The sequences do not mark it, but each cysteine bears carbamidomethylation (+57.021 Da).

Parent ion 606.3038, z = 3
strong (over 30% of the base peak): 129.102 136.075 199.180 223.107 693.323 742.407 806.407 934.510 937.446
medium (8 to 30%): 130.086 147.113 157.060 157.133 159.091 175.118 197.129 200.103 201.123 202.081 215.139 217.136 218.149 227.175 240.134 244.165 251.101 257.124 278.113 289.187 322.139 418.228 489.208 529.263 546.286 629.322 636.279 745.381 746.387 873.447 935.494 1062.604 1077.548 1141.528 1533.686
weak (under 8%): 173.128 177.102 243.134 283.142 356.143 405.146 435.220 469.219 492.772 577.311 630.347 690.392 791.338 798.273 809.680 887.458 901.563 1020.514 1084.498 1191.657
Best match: IISYAQGFMLM(+15.99)QEAAK
P(correct): 99%
Elemental formula: C81H129N19O24S2 | Monoisotopic mass: 1815.8899 Da | Intensity explained: 52% | Bonds covered: 10 of 15 | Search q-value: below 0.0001 | Organism: Sordaria macrospora | Precursor neutral mass: 1815.890 Da | Order taken from the database: S3-Q6, G7-F8
Identified fragments:
| m/z | ion |
|---|---|
| 147.113 | y1+ |
| 218.149 | y2+ |
| 289.187 | y3+ |
| 418.228 | y4+ |
| 546.286 | y5+ |
| 693.323 | y6+ |
| 806.407 | y7+ |
| 937.446 | y8+ |
| 1141.528 | y10+ |
| 227.175 | b2+ |
| 129.102 | y1-H2O+ |
| 130.086 | y1-NH3+ |
| 201.123 | y2-NH3+ |
| 529.263 | y5-NH3+ |
| 629.322 | y6-CH4SO+ |
| 742.407 | y7-CH4SO+ |
| 873.447 | y8-CH4SO+ |
| 1020.514 | y9-CH4SO+ |
| 199.180 | a2+ |
| 257.124 | int. AQG |
| 322.139 | int. SYA |
| 405.146 | int. M(+15.99)QE |
| 435.220 | int. ISYA |
| 136.075 | imm Y |

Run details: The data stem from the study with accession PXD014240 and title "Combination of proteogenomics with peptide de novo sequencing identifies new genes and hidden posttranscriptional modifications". This one is from Sordaria macrospora. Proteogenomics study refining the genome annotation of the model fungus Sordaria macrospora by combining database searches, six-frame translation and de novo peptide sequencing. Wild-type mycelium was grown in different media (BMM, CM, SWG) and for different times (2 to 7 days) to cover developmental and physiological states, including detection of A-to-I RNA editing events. Sample details: strain: R19027 (wild type); genotype: wild type; genome: PRJNA391581; material: mycelium; time: 7 days; medium: BMM liquid medium; method: trypsin digestion, pH 8. The sample was digested using trypsin.